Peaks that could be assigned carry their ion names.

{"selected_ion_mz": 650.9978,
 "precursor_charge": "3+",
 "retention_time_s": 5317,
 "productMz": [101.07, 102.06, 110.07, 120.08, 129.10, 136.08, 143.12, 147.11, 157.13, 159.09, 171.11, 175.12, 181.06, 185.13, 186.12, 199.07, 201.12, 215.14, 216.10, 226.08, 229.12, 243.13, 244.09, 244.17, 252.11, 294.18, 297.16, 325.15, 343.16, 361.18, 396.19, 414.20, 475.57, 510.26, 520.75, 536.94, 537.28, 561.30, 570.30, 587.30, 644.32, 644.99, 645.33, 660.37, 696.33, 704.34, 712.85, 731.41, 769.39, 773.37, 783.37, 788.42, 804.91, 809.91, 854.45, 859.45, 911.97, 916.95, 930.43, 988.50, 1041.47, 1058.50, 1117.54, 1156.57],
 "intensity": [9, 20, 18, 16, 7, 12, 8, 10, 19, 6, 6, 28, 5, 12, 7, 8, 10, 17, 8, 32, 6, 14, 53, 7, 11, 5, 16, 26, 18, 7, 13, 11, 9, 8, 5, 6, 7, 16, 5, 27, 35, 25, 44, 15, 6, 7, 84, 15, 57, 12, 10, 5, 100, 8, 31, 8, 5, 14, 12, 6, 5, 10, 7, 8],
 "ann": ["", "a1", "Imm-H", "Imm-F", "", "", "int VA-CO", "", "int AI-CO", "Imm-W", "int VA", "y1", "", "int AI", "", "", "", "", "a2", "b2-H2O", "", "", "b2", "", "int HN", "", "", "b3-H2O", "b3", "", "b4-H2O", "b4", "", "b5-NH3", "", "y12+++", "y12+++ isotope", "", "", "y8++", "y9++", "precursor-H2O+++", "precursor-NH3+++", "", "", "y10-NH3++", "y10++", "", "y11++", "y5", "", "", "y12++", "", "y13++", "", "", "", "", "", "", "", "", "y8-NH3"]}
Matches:
* ENVAIHNPFRPWWER [99%]
Elemental formula: C91H127N27O22; Intensity explained: 71%; Bonds covered: 8 of 14; Residues whose order the peaks leave open: E1-N2, P8-R10, P11-E14

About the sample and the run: Derived from Homo sapiens. Sample details: material: saliva; clinical group: healthy; fraction: 4. Tandem mass spectra were obtained by HCD.